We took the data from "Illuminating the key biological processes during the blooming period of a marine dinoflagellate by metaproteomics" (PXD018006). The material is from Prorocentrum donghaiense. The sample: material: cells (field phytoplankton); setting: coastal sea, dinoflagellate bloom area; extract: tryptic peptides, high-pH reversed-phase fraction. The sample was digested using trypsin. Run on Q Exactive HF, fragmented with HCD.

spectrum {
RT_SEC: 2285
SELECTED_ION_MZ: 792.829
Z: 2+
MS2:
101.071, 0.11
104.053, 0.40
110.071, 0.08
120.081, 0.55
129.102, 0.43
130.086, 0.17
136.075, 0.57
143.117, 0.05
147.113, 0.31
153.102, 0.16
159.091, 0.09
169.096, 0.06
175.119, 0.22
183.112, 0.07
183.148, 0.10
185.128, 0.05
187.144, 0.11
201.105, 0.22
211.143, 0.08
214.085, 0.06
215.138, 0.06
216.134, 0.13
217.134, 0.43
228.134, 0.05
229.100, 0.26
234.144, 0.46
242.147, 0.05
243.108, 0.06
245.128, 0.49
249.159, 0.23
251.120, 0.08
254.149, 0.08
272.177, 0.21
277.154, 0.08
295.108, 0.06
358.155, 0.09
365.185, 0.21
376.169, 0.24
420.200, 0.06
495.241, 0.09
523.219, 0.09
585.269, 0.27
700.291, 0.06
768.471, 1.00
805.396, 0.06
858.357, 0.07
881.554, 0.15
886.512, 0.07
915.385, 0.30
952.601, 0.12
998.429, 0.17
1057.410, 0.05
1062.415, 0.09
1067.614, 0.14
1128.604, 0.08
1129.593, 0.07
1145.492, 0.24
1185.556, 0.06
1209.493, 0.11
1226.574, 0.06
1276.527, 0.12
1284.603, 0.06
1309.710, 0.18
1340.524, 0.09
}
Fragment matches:
y1	147.113
y2	234.144
y3	365.185
y5	585.269
y6	700.291
y8	858.357
y9	915.385
y10	1062.415
y11	1209.493
y12	1340.524
b2	245.128
b3	376.169
b10	1057.410
y1-H2O	129.102
y1-NH3	130.086
y2-H2O	216.134
y10-CH4SO	998.429
y11-CH4SO	1145.492
y12-CH4SO	1276.527
b3-H2O	358.155
a2	217.134
int(PM-CO)	201.105
int(PM)	229.100
int(FM(ox))	295.108
Imm-M	104.053
Imm-F	120.081
Imm-Y	136.075
Call: FPMFM(ox)GGTN(deam)GYMSK, 0.99
Modified residues: oxidation on M5 and deamidation on N9
Theoretical neutral mass: 1583.6459 Da
Explained intensity: 60%
Cleavages seen: 11 of 13
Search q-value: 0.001
Observed mass: 1583.643 Da